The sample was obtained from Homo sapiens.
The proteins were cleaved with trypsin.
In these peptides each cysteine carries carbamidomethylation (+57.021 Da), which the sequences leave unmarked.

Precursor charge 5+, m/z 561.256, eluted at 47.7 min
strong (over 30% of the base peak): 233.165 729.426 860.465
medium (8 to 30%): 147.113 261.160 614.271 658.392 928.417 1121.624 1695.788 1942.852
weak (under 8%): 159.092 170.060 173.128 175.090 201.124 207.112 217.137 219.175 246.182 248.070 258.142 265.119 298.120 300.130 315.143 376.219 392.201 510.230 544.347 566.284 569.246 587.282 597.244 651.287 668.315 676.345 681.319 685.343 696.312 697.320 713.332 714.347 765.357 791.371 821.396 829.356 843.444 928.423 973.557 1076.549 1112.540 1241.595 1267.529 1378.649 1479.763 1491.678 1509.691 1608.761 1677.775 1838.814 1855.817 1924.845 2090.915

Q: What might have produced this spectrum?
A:
1) WQQGNVFSCSVMHEALHN(deam)HYTQK (almost certain, 98%)

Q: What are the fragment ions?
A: 147.113 y1; 376.219 y3; 676.345 y5; 791.371 y6; 928.423 y7; 1112.540 y9; 1241.595 y10; 1378.649 y11; 1509.691 y12; 1608.761 y13; 1695.788 y14; 1855.817 y15; 928.417 y15++; 1942.852 y16; 697.320 y17+++; 315.143 b2; 614.271 b5; 713.332 b6; 258.142 y2-NH3; 681.319 y11-NH3++; 1491.678 y12-H2O; 1677.775 y14-H2O; 1838.814 y15-NH3; 1924.845 y16-H2O; 298.120 b2-NH3; 597.244 b5-NH3; 696.312 b6-NH3; 685.343 a6; 300.130 QGN internal; 159.092 imm(W)